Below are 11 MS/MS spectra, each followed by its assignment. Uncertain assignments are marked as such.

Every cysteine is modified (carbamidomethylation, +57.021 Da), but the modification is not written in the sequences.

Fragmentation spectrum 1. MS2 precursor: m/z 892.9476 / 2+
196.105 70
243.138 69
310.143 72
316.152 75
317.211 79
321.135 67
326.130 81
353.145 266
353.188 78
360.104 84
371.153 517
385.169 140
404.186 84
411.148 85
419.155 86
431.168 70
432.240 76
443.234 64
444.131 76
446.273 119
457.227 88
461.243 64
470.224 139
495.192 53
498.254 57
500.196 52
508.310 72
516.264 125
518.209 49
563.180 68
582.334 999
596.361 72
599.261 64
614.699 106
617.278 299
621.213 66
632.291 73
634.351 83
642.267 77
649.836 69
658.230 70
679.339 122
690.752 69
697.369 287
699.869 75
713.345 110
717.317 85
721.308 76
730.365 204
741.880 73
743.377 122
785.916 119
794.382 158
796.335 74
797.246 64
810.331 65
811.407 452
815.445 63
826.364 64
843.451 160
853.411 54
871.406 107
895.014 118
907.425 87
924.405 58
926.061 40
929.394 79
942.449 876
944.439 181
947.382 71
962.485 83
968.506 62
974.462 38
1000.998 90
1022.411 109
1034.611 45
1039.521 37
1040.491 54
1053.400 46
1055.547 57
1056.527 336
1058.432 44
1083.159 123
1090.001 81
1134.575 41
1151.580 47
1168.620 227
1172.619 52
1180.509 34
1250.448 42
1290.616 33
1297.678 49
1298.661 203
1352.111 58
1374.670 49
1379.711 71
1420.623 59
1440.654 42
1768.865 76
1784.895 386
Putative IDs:
  DVSSVELLMNN(deam)HQGIK - 0.80
  something unlisted - 0.20
Identified fragments:
int(SVE): 316.152
b4-H2O: 371.153
b5-H2O: 470.224
y5: 582.334
b6-H2O: 599.261
b6: 617.278
y6: 697.369
b7: 730.365
y7-NH3: 794.382
y7: 811.407
b8: 843.451
y8: 942.449
y9: 1055.547
y10-NH3: 1151.580
y10: 1168.620
y11: 1297.678
y12-NH3: 1379.711
prec: 1784.895

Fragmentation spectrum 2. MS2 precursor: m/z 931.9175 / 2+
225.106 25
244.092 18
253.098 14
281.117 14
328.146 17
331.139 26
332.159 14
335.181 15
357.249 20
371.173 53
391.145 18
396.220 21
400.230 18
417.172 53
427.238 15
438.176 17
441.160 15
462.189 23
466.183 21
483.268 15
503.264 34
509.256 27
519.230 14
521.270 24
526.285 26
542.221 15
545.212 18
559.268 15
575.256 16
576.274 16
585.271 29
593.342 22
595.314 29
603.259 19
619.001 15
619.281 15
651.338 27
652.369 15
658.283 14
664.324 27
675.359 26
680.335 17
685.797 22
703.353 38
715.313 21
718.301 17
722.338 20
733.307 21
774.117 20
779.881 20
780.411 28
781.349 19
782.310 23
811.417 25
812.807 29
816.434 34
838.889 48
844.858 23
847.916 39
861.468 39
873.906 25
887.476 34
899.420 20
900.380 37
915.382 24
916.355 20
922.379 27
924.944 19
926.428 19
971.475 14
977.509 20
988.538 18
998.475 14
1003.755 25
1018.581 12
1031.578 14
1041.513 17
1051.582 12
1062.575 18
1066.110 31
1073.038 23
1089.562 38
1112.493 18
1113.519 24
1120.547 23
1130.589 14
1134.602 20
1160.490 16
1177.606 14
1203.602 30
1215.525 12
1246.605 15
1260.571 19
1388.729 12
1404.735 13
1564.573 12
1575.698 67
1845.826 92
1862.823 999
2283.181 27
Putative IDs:
  WTEWFDVDSPTSGSVK with a sodium ion in place of a proton (+21.982 Da); the site is not settled - 0.40
  something unlisted - 0.60
Identified fragments:
b3: 417.172
b4: 603.259
y7: 675.359
y13-NH3^2: 715.313
y15^2: 838.889
y9: 899.420
y10: 998.475
y11: 1113.519
y12: 1260.571
y14: 1575.698
prec: 1862.823

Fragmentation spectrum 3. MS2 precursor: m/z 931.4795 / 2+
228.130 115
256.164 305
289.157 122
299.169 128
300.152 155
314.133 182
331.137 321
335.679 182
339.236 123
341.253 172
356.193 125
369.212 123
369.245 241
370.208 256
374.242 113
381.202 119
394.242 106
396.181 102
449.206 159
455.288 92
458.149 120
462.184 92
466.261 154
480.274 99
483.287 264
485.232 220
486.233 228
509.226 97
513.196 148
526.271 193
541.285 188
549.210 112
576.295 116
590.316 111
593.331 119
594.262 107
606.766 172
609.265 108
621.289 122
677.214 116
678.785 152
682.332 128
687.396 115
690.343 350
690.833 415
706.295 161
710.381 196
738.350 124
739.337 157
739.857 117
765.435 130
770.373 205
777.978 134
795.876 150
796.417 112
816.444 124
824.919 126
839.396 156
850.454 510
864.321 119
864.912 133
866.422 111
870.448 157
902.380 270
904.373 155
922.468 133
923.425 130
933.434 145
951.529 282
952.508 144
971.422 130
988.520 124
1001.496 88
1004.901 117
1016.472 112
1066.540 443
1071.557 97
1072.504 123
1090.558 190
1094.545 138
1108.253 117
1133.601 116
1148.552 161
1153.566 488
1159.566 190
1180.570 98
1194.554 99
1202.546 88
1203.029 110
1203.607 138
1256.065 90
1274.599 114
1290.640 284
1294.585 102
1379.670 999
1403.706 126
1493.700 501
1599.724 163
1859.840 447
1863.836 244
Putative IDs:
  LAALNPESN(deam)TSGLDIFAK - 0.60
  something unlisted - 0.40
Identified fragments:
b3: 256.164
int(ALN): 299.169
int(PES): 314.133
a4: 341.253
b4: 369.245
int(AALN): 370.208
b5-NH3: 466.261
b5: 483.287
y5-NH3: 576.295
y5: 593.331
y13^2: 690.343
y14-H2O^2: 738.350
b8: 796.417
y8: 850.454
y17-NH3^2: 866.422
prec-H2O^2: 922.468
y9: 951.529
y10: 1066.540
y11: 1153.566
y13: 1379.670
y14: 1493.700

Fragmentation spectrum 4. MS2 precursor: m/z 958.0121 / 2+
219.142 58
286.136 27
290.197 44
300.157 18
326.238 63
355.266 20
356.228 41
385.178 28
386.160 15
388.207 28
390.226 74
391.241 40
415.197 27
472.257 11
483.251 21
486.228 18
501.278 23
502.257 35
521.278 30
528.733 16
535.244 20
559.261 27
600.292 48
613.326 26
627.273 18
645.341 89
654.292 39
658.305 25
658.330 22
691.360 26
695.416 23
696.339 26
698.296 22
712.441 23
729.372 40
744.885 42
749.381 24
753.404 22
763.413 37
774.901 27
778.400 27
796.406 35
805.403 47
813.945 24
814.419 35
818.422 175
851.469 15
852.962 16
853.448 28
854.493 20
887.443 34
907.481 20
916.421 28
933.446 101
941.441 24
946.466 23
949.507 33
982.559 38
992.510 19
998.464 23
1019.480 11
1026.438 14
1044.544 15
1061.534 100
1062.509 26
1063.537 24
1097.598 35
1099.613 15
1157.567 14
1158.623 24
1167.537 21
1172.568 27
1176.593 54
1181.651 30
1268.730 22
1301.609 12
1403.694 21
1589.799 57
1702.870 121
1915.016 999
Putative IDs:
  LVLWDINKN(deam)GIEETAAK - 0.70
  something unlisted - 0.30
Identified fragments:
b3: 326.238
int(INK): 356.228
int(LWD): 415.197
y5-NH3: 502.257
b13^2: 763.413
b14-NH3^2: 805.403
y8: 818.422
b7: 854.493
y9-NH3: 916.421
y9: 933.446
prec-NH3^2: 949.507
b8: 982.559
y10: 1061.534
b9: 1097.598
y11-H2O: 1157.567
y13: 1403.694
y14: 1589.799
y15: 1702.870
prec: 1915.016

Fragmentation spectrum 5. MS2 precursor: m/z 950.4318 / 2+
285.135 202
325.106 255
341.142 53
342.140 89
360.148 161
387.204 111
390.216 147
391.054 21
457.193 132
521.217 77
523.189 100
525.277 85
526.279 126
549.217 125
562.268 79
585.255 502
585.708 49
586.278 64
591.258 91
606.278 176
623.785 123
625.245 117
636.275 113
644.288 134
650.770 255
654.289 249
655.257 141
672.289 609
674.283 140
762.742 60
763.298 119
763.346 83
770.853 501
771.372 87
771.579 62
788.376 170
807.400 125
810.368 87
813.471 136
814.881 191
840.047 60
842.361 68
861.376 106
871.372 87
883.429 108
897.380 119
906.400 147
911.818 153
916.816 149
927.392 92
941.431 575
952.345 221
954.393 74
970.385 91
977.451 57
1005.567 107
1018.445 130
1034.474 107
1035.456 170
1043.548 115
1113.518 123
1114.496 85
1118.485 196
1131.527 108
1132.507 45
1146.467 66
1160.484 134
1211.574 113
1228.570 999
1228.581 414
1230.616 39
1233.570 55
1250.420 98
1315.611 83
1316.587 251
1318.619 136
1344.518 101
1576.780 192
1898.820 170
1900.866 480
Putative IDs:
  GSQSPQSPPGAQGNW(diox)NQK - 0.35
  something unlisted - 0.65
Identified fragments:
b4-H2O: 342.140
b4: 360.148
b6: 585.255
y11-NH3^2: 606.278
b7-H2O: 654.289
b7-NH3: 655.257
b7: 672.289
y14^2: 770.853
y7: 906.400
prec-H2O^2: 941.431
y8: 977.451
y9: 1034.474
y10-NH3: 1114.496
y10: 1131.527
y11: 1228.570
y12: 1315.611

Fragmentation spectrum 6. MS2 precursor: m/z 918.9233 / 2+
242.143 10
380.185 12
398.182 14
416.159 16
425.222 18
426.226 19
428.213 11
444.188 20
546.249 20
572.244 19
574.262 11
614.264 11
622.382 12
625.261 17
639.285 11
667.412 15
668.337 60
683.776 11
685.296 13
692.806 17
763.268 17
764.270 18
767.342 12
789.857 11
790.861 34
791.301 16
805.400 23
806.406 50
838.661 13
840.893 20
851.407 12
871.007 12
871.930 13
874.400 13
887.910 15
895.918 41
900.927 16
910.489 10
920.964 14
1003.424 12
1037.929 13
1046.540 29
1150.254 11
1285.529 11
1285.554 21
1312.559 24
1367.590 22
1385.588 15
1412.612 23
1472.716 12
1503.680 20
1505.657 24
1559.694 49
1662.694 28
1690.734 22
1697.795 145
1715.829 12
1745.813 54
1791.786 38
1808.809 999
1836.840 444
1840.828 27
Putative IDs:
  M(ox)KGE(-h2o)TMDLQHGSVFMK - 0.15
  M(ox)KGET(-h2o)MDLQHGSVFMK - 0.10
  M(ox)KGETMD(-h2o)LQHGSVFMK - 0.10
  something unlisted - 0.65
Identified fragments, taking the likeliest candidate:
y3: 425.222
b4: 444.188
y6: 668.337
b7: 791.301
y7: 805.400
y9: 1046.540
b13: 1412.612
b14: 1559.694
b15: 1690.734
prec: 1836.840

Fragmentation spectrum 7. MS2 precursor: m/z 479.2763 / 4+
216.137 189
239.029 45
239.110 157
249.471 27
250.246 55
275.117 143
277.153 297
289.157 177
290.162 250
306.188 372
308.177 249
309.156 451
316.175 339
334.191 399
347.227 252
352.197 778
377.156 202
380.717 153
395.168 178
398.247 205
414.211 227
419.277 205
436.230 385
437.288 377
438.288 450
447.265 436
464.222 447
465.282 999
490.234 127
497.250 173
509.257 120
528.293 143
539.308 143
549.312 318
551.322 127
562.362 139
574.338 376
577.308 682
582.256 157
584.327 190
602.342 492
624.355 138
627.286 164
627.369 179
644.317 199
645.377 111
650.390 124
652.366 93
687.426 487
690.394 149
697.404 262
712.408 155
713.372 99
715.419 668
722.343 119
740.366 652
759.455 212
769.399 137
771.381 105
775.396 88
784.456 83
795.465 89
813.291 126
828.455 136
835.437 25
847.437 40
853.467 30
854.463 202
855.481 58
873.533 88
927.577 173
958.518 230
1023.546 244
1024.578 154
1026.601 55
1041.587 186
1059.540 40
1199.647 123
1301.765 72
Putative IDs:
  HTLLHIPTQHLYIVTK - 0.45
  something unlisted - 0.55
Identified fragments:
b2: 239.110
b3-H2O: 334.191
y3: 347.227
b3: 352.197
int(HLY): 414.211
a4: 437.288
b4-H2O: 447.265
int(PTQH): 464.222
b4: 465.282
int(PTQHL): 577.308
b5-H2O: 584.327
b5: 602.342
a6: 687.426
b6-H2O: 697.404
b6: 715.419
b13^2: 784.456
y7: 873.533
b9: 1041.587

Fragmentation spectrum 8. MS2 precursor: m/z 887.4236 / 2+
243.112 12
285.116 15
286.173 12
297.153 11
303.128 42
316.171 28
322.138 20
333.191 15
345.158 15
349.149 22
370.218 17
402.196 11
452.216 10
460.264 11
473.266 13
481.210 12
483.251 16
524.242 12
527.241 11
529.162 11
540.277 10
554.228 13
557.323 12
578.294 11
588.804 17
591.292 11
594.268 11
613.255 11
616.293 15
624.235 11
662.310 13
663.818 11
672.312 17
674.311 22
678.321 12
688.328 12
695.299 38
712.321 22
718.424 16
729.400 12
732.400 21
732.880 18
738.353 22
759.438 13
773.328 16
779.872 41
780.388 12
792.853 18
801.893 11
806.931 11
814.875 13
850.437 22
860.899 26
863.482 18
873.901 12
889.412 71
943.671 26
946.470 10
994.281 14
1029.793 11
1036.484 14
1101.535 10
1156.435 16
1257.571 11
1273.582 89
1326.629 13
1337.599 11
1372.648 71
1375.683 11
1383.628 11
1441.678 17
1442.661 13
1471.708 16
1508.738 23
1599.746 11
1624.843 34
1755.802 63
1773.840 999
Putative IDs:
  SQSVVGDVLEFGNSWK with a sodium ion in place of a proton (+21.982 Da) (unlocalised) - 0.90
From protein: Mucin-2 (Muc5b, E9Q5I3) | Species: Mus musculus
Identified fragments:
b3-H2O: 285.116
b3: 303.128
y2-NH3: 316.171
y2: 333.191
b4: 402.196
b5-H2O: 483.251
b6-H2O: 540.277
y5: 591.292
y12-NH3^2: 678.321
y6: 738.353
y14^2: 779.872
b10: 1036.484
y9: 1101.535
y11: 1273.582
b13-NH3: 1337.599
y12: 1372.648
b14: 1441.678
y13: 1471.708
prec: 1773.840

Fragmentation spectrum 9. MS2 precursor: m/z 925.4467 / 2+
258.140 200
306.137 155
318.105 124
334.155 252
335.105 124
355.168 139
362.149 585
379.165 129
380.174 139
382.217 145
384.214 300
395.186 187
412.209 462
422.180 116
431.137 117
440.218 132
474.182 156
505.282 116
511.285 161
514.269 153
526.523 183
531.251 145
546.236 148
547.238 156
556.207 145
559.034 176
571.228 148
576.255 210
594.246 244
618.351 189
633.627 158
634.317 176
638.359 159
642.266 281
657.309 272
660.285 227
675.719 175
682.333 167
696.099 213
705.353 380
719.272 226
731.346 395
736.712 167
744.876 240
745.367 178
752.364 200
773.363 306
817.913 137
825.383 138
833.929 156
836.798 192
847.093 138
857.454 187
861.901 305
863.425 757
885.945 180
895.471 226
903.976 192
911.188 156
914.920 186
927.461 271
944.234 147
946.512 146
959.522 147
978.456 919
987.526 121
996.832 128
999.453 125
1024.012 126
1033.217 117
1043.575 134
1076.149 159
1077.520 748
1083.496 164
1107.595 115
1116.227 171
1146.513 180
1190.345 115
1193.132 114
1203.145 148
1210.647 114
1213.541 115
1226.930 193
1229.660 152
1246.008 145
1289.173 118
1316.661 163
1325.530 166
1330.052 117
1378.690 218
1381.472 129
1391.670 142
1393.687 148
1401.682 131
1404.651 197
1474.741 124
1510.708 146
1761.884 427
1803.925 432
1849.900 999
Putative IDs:
  (+26)-MGFPSNIVDSAAENMIK - 0.90
From protein: Succinate--CoA ligase [ADP-forming] subunit beta, mitochondrial (Sucla2, Q9Z2I9) | Species: Mus musculus
Identified fragments:
a3: 334.155
b3: 362.149
y4: 505.282
int(PSNIV): 511.285
b5: 546.236
y5: 634.317
b6-H2O: 642.266
b6: 660.285
y6: 705.353
y14^2: 744.876
a7: 745.367
b7: 773.363
y8: 863.425
y9: 978.456
y10: 1077.520
y13: 1391.670

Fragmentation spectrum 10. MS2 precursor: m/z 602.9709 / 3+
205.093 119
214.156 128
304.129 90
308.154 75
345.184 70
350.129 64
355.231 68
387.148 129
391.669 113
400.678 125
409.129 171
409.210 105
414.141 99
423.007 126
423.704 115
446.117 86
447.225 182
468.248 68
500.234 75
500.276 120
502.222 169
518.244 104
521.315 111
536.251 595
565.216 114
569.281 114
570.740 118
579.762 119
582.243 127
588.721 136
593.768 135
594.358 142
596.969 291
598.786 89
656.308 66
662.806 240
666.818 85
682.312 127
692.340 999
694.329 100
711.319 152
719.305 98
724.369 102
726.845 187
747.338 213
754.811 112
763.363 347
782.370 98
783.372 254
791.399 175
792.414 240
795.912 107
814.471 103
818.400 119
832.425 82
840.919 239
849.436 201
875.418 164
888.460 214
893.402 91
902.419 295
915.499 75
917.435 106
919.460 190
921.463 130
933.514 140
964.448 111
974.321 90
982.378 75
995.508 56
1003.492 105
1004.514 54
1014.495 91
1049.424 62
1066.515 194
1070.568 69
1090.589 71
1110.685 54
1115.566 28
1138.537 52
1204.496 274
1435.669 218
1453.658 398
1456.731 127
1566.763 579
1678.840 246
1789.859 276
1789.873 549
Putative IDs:
  QLLQEEVGPVGVETMR, carrying a sodium ion in place of a proton (+21.982 Da) at an undetermined site - 0.90
From protein: Probable D-lactate dehydrogenase, mitochondrial (Ldhd, Q7TNG8) | Species: Mus musculus
Identified fragments:
a2: 214.156
b3: 355.231
int(QE(na)E): 409.129
y4-H2O: 518.244
y4: 536.251
prec-H2O^3: 596.969
y12^2: 662.806
y6: 692.340
y13^2: 726.845
b6: 763.363
y14^2: 783.372
y7: 791.399
y8: 888.460
b8-NH3: 902.419
b8: 919.460
b10: 1115.566
y13-NH3: 1435.669
y15: 1678.840

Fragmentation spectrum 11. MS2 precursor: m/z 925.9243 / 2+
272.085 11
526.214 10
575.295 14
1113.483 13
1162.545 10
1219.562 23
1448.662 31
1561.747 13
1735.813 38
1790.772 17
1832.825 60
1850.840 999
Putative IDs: no reliable match

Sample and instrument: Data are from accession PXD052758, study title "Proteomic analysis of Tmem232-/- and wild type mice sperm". This sample is of Mus musculus origin. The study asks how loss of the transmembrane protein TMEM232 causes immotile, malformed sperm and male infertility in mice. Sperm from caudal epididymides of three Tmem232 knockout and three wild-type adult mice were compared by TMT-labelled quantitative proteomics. Proteolysis: trypsin. Instrument: timsTOF Pro. Charge deconvolution was applied to those fragments whose charge was readable.